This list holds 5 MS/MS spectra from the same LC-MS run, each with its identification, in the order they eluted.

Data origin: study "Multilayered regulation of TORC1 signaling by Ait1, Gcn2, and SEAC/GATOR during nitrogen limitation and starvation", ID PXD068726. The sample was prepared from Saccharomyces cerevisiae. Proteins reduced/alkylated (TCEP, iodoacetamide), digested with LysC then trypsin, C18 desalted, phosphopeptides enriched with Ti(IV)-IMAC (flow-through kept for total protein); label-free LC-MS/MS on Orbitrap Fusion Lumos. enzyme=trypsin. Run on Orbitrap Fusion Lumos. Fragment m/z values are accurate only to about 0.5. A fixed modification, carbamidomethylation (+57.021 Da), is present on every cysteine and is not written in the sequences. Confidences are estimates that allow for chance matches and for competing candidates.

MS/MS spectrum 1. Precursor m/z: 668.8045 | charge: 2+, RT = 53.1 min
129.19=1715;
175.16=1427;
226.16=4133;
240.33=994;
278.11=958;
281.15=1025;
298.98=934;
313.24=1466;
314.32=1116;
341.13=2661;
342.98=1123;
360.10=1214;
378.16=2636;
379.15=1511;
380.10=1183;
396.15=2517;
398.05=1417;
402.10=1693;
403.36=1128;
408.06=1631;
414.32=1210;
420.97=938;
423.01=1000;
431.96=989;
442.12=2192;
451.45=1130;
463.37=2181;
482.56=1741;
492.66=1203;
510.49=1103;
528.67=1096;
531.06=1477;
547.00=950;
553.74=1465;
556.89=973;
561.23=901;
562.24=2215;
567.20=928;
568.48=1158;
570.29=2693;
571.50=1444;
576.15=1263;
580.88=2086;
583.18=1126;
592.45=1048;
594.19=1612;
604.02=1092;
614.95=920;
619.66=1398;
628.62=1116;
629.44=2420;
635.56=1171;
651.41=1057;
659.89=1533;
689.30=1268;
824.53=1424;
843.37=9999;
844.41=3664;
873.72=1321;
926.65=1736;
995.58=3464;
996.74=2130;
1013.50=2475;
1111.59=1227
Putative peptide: PQST(+79.97)PSQEVQR
Reliability: probable
Next best: none
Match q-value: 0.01 | Observed mass: 1335.594 Da
Peaks accounted for:
129.19=1715 = none;
175.16=1427 = y1;
226.16=4133 = b2;
240.33=994 = none;
278.11=958 = none;
281.15=1025 = none;
298.98=934 = none;
313.24=1466 = b3;
314.32=1116 = none;
341.13=2661 = none;
342.98=1123 = none;
360.10=1214 = none;
378.16=2636 = none;
379.15=1511 = none;
380.10=1183 = none;
396.15=2517 = b4-H3PO4;
398.05=1417 = none;
402.10=1693 = y3;
403.36=1128 = none;
408.06=1631 = none;
414.32=1210 = none;
420.97=938 = none;
423.01=1000 = none;
431.96=989 = none;
442.12=2192 = none;
451.45=1130 = none;
463.37=2181 = none;
482.56=1741 = none;
492.66=1203 = none;
510.49=1103 = none;
528.67=1096 = none;
531.06=1477 = y4;
547.00=950 = none;
553.74=1465 = none;
556.89=973 = none;
561.23=901 = none;
562.24=2215 = none;
567.20=928 = none;
568.48=1158 = none;
570.29=2693 = none;
571.50=1444 = none;
576.15=1263 = none;
580.88=2086 = none;
583.18=1126 = none;
592.45=1048 = none;
594.19=1612 = none;
604.02=1092 = none;
614.95=920 = none;
619.66=1398 = none;
628.62=1116 = none;
629.44=2420 = none;
635.56=1171 = none;
651.41=1057 = none;
659.89=1533 = precursor-H2O²⁺;
689.30=1268 = none;
824.53=1424 = none;
843.37=9999 = y7;
844.41=3664 = y7 M+1;
873.72=1321 = none;
926.65=1736 = none;
995.58=3464 = none;
996.74=2130 = none;
1013.50=2475 = y9-H3PO4;
1111.59=1227 = y9

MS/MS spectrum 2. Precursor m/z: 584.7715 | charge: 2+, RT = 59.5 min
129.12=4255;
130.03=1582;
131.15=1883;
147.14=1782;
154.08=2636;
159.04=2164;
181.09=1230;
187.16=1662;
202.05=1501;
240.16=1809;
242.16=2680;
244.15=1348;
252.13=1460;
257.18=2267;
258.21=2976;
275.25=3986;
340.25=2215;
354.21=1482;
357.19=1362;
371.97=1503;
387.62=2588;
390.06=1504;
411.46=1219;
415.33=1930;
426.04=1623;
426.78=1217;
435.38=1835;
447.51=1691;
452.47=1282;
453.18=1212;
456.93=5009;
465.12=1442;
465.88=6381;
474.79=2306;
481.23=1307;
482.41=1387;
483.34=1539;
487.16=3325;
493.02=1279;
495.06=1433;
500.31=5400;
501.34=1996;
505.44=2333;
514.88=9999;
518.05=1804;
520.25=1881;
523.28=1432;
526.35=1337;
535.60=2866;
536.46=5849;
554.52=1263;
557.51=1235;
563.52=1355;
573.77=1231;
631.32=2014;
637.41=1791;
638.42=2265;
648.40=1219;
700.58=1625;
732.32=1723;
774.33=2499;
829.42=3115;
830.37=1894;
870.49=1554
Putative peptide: SAT(+79.97)PTLQDQK
Reliability: secure
Next best: none
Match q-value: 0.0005 | Observed mass: 1167.528 Da
Peaks accounted for:
129.12=4255 = y1-H2O;
130.03=1582 = none;
131.15=1883 = a2;
147.14=1782 = y1;
154.08=2636 = none;
159.04=2164 = b2;
181.09=1230 = none;
187.16=1662 = none;
202.05=1501 = none;
240.16=1809 = none;
242.16=2680 = b3-H3PO4;
244.15=1348 = none;
252.13=1460 = none;
257.18=2267 = y2-H2O;
258.21=2976 = none;
275.25=3986 = y2;
340.25=2215 = none;
354.21=1482 = none;
357.19=1362 = none;
371.97=1503 = none;
387.62=2588 = none;
390.06=1504 = y3;
411.46=1219 = none;
415.33=1930 = y7²⁺;
426.04=1623 = none;
426.78=1217 = none;
435.38=1835 = none;
447.51=1691 = none;
452.47=1282 = none;
453.18=1212 = none;
456.93=5009 = y8-H3PO4²⁺;
465.12=1442 = none;
465.88=6381 = none;
474.79=2306 = none;
481.23=1307 = none;
482.41=1387 = none;
483.34=1539 = none;
487.16=3325 = none;
493.02=1279 = none;
495.06=1433 = none;
500.31=5400 = none;
501.34=1996 = none;
505.44=2333 = none;
514.88=9999 = none;
518.05=1804 = none;
520.25=1881 = b5-H2O;
523.28=1432 = none;
526.35=1337 = none;
535.60=2866 = none;
536.46=5849 = none;
554.52=1263 = none;
557.51=1235 = none;
563.52=1355 = none;
573.77=1231 = none;
631.32=2014 = y5;
637.41=1791 = none;
638.42=2265 = none;
648.40=1219 = none;
700.58=1625 = none;
732.32=1723 = y6;
774.33=2499 = none;
829.42=3115 = y7;
830.37=1894 = y7 M+1;
870.49=1554 = none

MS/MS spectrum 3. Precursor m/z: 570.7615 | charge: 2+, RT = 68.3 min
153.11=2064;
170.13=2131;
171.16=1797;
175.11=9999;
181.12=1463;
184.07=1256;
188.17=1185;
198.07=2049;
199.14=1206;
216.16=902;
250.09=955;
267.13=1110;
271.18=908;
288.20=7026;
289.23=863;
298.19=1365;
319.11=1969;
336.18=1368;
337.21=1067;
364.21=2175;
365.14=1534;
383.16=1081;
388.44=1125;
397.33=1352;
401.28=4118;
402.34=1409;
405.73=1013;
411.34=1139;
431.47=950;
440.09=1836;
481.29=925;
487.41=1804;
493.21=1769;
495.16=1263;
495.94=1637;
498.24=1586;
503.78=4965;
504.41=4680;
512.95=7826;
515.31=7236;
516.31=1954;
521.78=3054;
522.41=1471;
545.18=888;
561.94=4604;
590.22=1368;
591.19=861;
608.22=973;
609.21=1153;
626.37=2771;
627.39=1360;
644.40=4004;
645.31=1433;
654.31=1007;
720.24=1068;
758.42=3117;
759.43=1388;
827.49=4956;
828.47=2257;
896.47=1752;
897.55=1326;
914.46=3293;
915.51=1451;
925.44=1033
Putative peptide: QSS(+79.97)NENLIR
Reliability: probable
Next best: none
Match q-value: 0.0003 | Observed mass: 1139.508 Da
Peaks accounted for:
153.11=2064 = none;
170.13=2131 = none;
171.16=1797 = none;
175.11=9999 = y1;
181.12=1463 = none;
184.07=1256 = none;
188.17=1185 = a2;
198.07=2049 = b2-H2O;
199.14=1206 = none;
216.16=902 = b2;
250.09=955 = none;
267.13=1110 = none;
271.18=908 = y2-NH3;
288.20=7026 = y2;
289.23=863 = none;
298.19=1365 = none;
319.11=1969 = none;
336.18=1368 = none;
337.21=1067 = none;
364.21=2175 = none;
365.14=1534 = none;
383.16=1081 = b3;
388.44=1125 = none;
397.33=1352 = none;
401.28=4118 = y3;
402.34=1409 = y3 M+1;
405.73=1013 = none;
411.34=1139 = none;
431.47=950 = none;
440.09=1836 = none;
481.29=925 = none;
487.41=1804 = none;
493.21=1769 = none;
495.16=1263 = none;
495.94=1637 = none;
498.24=1586 = none;
503.78=4965 = none;
504.41=4680 = none;
512.95=7826 = none;
515.31=7236 = y4;
516.31=1954 = y4 M+1;
521.78=3054 = precursor-H3PO4²⁺;
522.41=1471 = none;
545.18=888 = none;
561.94=4604 = precursor-H2O²⁺;
590.22=1368 = none;
591.19=861 = none;
608.22=973 = b5-H2O;
609.21=1153 = none;
626.37=2771 = none;
627.39=1360 = none;
644.40=4004 = y5;
645.31=1433 = y5 M+1;
654.31=1007 = none;
720.24=1068 = none;
758.42=3117 = y6;
759.43=1388 = y6 M+1;
827.49=4956 = y7-H3PO4;
828.47=2257 = y7-H3PO4 M+1;
896.47=1752 = none;
897.55=1326 = none;
914.46=3293 = y8-H3PO4;
915.51=1451 = y8-H3PO4 M+1;
925.44=1033 = y7

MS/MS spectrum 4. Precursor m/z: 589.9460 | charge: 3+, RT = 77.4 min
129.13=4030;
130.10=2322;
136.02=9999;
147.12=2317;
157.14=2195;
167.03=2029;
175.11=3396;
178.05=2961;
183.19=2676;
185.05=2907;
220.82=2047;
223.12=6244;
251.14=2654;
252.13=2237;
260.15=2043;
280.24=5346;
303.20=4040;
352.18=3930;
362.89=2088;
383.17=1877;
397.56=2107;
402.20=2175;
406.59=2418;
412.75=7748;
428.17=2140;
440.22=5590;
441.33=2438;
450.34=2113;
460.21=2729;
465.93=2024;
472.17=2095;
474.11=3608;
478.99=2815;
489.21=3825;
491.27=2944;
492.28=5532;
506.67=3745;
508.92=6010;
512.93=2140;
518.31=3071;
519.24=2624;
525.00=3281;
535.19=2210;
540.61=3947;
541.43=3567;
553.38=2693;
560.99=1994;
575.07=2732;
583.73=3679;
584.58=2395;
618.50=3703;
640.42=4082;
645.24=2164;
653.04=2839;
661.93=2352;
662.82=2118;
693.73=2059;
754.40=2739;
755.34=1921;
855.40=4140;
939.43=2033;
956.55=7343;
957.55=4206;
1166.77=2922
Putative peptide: YSPSS(+79.97)PLTTNSIHQR
Reliability: probable
Next best: YSPS(+79.97)SPLTTNSIHQR (outside chance)
These differ only in where the modification sits.
Observed mass: 1766.816 Da
Peaks accounted for under the best match:
129.13=4030 = none;
130.10=2322 = none;
136.02=9999 = immonium Y;
147.12=2317 = none;
157.14=2195 = y1-H2O;
167.03=2029 = none;
175.11=3396 = y1;
178.05=2961 = none;
183.19=2676 = none;
185.05=2907 = none;
220.82=2047 = y3²⁺;
223.12=6244 = a2;
251.14=2654 = b2;
252.13=2237 = none;
260.15=2043 = none;
280.24=5346 = none;
303.20=4040 = y2;
352.18=3930 = none;
362.89=2088 = none;
383.17=1877 = none;
397.56=2107 = none;
402.20=2175 = none;
406.59=2418 = b7²⁺;
412.75=7748 = none;
428.17=2140 = y7²⁺;
440.22=5590 = y3;
441.33=2438 = none;
450.34=2113 = none;
460.21=2729 = none;
465.93=2024 = none;
472.17=2095 = none;
474.11=3608 = none;
478.99=2815 = y8²⁺;
489.21=3825 = none;
491.27=2944 = none;
492.28=5532 = none;
506.67=3745 = y13³⁺;
508.92=6010 = none;
512.93=2140 = none;
518.31=3071 = none;
519.24=2624 = none;
525.00=3281 = none;
535.19=2210 = none;
540.61=3947 = none;
541.43=3567 = none;
553.38=2693 = y4;
560.99=1994 = none;
575.07=2732 = none;
583.73=3679 = y10²⁺;
584.58=2395 = none;
618.50=3703 = y11-H3PO4²⁺;
640.42=4082 = y5;
645.24=2164 = none;
653.04=2839 = none;
661.93=2352 = y12-H3PO4²⁺;
662.82=2118 = none;
693.73=2059 = none;
754.40=2739 = y6;
755.34=1921 = none;
855.40=4140 = y7;
939.43=2033 = y8-NH3;
956.55=7343 = y8;
957.55=4206 = y8 M+1;
1166.77=2922 = y10

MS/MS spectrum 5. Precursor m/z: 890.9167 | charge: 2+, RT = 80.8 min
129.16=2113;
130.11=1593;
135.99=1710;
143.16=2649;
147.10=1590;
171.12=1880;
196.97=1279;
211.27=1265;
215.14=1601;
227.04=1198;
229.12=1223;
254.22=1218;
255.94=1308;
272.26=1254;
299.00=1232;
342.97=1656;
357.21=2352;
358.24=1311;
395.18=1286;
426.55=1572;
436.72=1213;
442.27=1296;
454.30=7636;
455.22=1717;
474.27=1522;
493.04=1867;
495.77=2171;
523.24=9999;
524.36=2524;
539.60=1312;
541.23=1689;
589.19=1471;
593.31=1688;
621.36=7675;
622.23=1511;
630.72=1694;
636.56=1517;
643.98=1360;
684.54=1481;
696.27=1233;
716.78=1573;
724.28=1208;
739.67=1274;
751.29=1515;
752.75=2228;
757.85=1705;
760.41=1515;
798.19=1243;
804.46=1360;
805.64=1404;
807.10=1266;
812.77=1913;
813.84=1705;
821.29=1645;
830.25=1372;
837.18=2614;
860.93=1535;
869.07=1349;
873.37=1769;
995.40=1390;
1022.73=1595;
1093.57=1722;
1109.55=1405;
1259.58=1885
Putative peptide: AVDSSNNASNTVPS(+79.97)PIK
Reliability: secure
Next best: none
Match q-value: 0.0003 | Observed mass: 1779.819 Da
Peaks accounted for:
129.16=2113 = y1-H2O;
130.11=1593 = none;
135.99=1710 = none;
143.16=2649 = a2;
147.10=1590 = y1;
171.12=1880 = b2;
196.97=1279 = none;
211.27=1265 = none;
215.14=1601 = none;
227.04=1198 = none;
229.12=1223 = none;
254.22=1218 = none;
255.94=1308 = none;
272.26=1254 = none;
299.00=1232 = none;
342.97=1656 = none;
357.21=2352 = y3;
358.24=1311 = none;
395.18=1286 = none;
426.55=1572 = none;
436.72=1213 = none;
442.27=1296 = b5-H2O;
454.30=7636 = none;
455.22=1717 = none;
474.27=1522 = none;
493.04=1867 = none;
495.77=2171 = none;
523.24=9999 = y5-H3PO4;
524.36=2524 = none;
539.60=1312 = none;
541.23=1689 = none;
589.19=1471 = none;
593.31=1688 = none;
621.36=7675 = y5;
622.23=1511 = y5 M+1;
630.72=1694 = none;
636.56=1517 = none;
643.98=1360 = none;
684.54=1481 = none;
696.27=1233 = none;
716.78=1573 = none;
724.28=1208 = none;
739.67=1274 = none;
751.29=1515 = none;
752.75=2228 = none;
757.85=1705 = none;
760.41=1515 = none;
798.19=1243 = none;
804.46=1360 = y7-NH3;
805.64=1404 = none;
807.10=1266 = none;
812.77=1913 = none;
813.84=1705 = none;
821.29=1645 = y7;
830.25=1372 = none;
837.18=2614 = none;
860.93=1535 = none;
869.07=1349 = none;
873.37=1769 = none;
995.40=1390 = none;
1022.73=1595 = none;
1093.57=1722 = y10;
1109.55=1405 = y11-H3PO4;
1259.58=1885 = none